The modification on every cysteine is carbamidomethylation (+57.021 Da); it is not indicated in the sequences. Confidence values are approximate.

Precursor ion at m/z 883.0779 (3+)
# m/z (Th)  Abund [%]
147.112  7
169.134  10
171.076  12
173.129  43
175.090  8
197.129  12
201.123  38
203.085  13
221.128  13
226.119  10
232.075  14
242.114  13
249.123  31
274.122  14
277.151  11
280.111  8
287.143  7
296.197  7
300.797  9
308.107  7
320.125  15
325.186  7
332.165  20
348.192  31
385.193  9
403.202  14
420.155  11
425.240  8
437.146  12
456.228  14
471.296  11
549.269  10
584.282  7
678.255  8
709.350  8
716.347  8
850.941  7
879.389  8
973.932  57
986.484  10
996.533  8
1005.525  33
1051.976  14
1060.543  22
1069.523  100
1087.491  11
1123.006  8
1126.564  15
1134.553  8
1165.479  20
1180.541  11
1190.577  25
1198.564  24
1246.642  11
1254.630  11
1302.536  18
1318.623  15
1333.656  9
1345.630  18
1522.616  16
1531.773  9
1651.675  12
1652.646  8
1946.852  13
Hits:
1. SIMAAAGVPVVEGYHGNDQSDECLK 99%
Mods: only the fixed ones | Monoisotopic mass: 2646.2054 Da | Error: +2.4 ppm | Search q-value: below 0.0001 | Taxon: Rattus norvegicus
Fragment ions: {"y1": 147.11, "y4": 549.27, "y7": 879.39, "y10": 1165.48, "y11": 1302.54, "y13": 1522.62, "y14": 1651.68, "y17": 1946.85, "y17 2+": 973.93, "y19 2+": 1051.98, "y20 2+": 1087.49, "y21 2+": 1123.01, "b2": 201.12, "b3": 332.17, "b4": 403.20, "b4-H2O": 385.19, "b5-H2O": 456.23, "b7-H2O": 584.28, "a2": 173.13, "internal MAA": 274.12, "internal VPV": 296.20, "internal AGVP": 325.19, "internal PVVE": 425.24}
Probable second peptide in the scan: TSACFEPSLDYM[+15.9949]VTK [z=2] - b4 420.16, y9 1069.52, y10 1198.56, y11 1345.63

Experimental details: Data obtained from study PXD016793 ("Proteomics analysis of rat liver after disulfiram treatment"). Species of origin: Rattus norvegicus. Conditions of this sample: strain: Sprague-Dawley; material: liver; treatment: disulfiram; dose: 100 mg/kg body weight; medium: standard diet; time: 12 weeks. Cleavage enzyme: trypsin. Instrument: Q Exactive, HCD.